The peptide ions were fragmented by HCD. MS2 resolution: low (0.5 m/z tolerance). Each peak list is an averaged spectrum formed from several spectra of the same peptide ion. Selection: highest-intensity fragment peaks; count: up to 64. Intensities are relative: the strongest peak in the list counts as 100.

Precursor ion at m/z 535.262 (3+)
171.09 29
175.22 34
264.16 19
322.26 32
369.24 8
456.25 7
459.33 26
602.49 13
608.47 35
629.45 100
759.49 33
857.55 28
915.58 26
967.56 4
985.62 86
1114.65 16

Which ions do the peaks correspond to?
m/z 175.22: y1
m/z 322.26: y2
m/z 459.33: y3
m/z 608.47: y11^2+
m/z 629.45: y5
m/z 857.55: y7
m/z 967.56: y9-18
m/z 985.62: y9
m/z 1114.65: y10

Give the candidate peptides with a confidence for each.
ESTATEAGVELGHFR
Match probability: 99%